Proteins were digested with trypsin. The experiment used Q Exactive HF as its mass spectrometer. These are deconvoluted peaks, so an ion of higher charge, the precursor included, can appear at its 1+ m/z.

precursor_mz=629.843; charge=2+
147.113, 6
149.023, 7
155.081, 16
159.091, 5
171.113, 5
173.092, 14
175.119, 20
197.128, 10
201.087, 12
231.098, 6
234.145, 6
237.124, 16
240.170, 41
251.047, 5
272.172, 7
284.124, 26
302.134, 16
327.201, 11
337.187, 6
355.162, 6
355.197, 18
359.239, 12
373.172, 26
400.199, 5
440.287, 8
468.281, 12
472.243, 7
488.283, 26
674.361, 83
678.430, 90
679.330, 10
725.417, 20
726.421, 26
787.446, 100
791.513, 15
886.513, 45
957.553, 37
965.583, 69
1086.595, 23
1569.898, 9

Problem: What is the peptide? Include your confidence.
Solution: ATEAVLWEALR, high

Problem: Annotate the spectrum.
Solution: 155.081 = b2-H2O, 159.091 = immonium W, 171.113 = int(AV), 173.092 = b2, 175.119 = y1, 201.087 = int(EA), 231.098 = int(TE), 284.124 = b3-H2O, 302.134 = b3, 355.162 = b4-H2O, 359.239 = y3, 373.172 = b4, 472.243 = b5, 488.283 = y4, 674.361 = y5, 787.446 = y6, 886.513 = y7, 957.553 = y8, 1086.595 = y9

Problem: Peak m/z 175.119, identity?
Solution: The peak at m/z 175.119 is assigned to y1, which represents the last residue (R), charge 1+.

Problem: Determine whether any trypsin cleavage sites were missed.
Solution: No site was missed.